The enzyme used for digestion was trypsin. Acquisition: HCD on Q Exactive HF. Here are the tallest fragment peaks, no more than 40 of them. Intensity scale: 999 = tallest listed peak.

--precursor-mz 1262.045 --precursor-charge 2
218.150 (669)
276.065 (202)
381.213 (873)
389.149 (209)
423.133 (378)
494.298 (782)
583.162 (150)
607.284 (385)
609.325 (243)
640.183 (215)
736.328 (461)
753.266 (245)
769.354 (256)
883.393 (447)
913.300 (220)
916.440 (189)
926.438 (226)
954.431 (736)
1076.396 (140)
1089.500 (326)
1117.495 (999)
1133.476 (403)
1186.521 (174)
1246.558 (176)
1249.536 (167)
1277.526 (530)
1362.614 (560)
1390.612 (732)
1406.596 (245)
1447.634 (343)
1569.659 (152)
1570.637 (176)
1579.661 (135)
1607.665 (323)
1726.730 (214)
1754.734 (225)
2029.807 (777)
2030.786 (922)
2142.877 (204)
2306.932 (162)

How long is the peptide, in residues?
Its length is 20 residues.

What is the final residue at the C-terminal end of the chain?
Lysine, K.

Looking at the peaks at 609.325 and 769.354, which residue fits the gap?
Here the gap is 160.029, a match for cysteine (C) with carbamidomethylation with its residue mass of 160.031.

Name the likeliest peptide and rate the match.
FTSRDEFAYC[Carbamidomethyl]LGC[Carbamidomethyl]FC[Carbamidomethyl]DLYAK - confident, 99%

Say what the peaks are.
218.150 = y2 | 276.065 = int C[Carbamidomethyl]D | 381.213 = y3 | 389.149 = int C[Carbamidomethyl]DL | 423.133 = int FC[Carbamidomethyl]D | 494.298 = y4 | 583.162 = int C[Carbamidomethyl]FC[Carbamidomethyl]D | 607.284 = b5 | 609.325 = y5 | 736.328 = b6 | 769.354 = y6 | 883.393 = b7 | 926.438 = a8 | 954.431 = b8 | 1089.500 = a9 | 1117.495 = b9 | 1133.476 = y9 | 1246.558 = y10 | 1249.536 = a10 | 1277.526 = b10 | 1362.614 = a11 | 1390.612 = b11 | 1406.596 = y11 | 1447.634 = b12 | 1569.659 = y12 | 1579.661 = a13 | 1607.665 = b13 | 1726.730 = a14 | 1754.734 = b14 | 2029.807 = b16 | 2142.877 = b17